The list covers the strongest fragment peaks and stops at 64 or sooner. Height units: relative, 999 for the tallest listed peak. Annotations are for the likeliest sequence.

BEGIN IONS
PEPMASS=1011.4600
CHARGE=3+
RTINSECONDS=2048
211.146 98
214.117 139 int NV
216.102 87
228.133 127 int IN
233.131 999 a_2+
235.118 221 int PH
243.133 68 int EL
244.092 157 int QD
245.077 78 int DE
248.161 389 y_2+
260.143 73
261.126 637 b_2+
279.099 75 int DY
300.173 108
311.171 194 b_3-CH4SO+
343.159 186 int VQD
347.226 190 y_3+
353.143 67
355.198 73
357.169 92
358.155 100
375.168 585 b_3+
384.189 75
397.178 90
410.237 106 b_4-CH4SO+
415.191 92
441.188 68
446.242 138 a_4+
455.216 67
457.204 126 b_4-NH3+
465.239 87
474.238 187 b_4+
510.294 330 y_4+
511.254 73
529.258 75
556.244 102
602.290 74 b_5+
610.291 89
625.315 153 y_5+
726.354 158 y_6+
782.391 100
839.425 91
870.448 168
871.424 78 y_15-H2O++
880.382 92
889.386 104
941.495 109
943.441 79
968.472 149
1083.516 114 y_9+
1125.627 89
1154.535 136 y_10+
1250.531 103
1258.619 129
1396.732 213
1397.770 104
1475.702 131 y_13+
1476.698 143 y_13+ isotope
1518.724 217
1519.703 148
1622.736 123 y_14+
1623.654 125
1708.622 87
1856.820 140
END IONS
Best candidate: M[Oxidation]INVQDVAEC[Carbamidomethyl]PHFSSFADELTDYVTK
Assignment confidence: 0.99
Precursor mass error: +0.1 ppm
Explained intensity: 62%
Source protein: Rod cGMP-specific 3',5'-cyclic phosphodiesterase subunit beta (Pde6b, P23440)
Residues: 148-173
Measured neutral mass: 3031.358 Da

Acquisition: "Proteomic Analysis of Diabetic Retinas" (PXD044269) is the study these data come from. The sample comes from Mus musculus. Conditions of this sample: strain: C57BL/6J; material: retina; extract: global proteome (no glycan enrichment). Cleaved with trypsin. Fragmentation by HCD; spectra measured on LTQ Orbitrap Velos.